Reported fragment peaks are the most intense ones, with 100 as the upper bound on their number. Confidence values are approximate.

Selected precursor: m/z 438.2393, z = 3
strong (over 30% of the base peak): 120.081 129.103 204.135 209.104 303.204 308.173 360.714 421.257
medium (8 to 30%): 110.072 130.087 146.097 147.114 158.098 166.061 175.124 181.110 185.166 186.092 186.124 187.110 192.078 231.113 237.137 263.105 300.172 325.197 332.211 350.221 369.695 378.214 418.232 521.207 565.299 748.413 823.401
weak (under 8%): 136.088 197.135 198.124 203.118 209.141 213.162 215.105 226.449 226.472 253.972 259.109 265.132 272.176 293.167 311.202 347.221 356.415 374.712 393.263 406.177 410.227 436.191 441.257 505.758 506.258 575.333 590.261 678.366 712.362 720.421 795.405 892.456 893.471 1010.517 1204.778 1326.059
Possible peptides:
1. AHVLPT[-18.0106]FFDVGK 0.90
Matched intensity: 69%; Bonds covered: 10 of 11; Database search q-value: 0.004; Measured neutral mass: 1311.696 Da; Order not shown by the fragments: A1-H2
Peak identities:
110.072  imm H
120.081  imm F
129.103  y1-H2O
130.087  y1-NH3
147.114  y1
181.110  a2
185.166  internal VL-CO
186.124  y2-H2O
187.110  y2-NH3
203.118  internal T[-18.0106]F-CO
204.135  y2
209.104  b2
209.141  internal HV-CO
213.162  internal VL
215.105  internal DV
231.113  internal T[-18.0106]F
237.137  internal HV
263.105  internal FD
303.204  y3
308.173  b3
350.221  internal HVL
374.712  b7 2+
393.263  a4
418.232  y4
421.257  b4
505.758  b9 2+
506.258  b9 2+ isotope
565.299  y5
590.261  internal PT[-18.0106]FFD
712.362  y6
720.421  a7
748.413  b7
795.405  y7
892.456  y8
1010.517  b9

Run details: The sample was digested using trypsin. Fragmentation mode: HCD.